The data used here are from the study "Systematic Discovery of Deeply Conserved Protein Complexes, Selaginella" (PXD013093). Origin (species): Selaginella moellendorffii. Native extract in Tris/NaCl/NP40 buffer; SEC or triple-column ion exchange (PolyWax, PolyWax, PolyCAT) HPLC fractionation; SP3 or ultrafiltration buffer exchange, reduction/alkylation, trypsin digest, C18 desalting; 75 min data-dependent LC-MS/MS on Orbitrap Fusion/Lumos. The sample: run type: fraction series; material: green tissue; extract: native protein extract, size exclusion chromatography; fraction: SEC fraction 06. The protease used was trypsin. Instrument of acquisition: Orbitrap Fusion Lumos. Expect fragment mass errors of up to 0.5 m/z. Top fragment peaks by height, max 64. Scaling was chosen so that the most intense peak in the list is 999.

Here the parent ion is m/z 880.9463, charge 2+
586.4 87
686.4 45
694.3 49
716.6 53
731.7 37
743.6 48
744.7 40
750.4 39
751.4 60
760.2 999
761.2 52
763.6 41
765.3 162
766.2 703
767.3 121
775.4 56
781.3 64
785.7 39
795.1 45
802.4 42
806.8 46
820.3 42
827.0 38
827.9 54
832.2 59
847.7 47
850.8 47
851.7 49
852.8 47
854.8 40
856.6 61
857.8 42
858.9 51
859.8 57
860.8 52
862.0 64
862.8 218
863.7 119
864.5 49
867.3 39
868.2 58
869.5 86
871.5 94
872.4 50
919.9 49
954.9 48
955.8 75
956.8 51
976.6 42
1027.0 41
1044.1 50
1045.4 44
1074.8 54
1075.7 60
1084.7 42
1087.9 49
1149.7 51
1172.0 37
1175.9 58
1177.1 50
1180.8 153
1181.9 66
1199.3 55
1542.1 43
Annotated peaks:
586.4,y6
847.7,y8
976.6,y9
1180.8,y11
760.2,y14^2
785.7,b7
1175.9,b10
716.6,y7-NH3
1181.9,y11 iso1
Putative peptide: LEPLQGFENFPDLGGK (90%)
Modifications: none
Intensity explained: 29%
Bond coverage: 5 of 15
Source protein: Phospholipase D (SELMODRAFT_89049, D8RBB6)
Taxon: Selaginella moellendorffii
Order not shown by the fragments: L1-E2, P3-Q5, G6-F7, N9-F10, P11-K16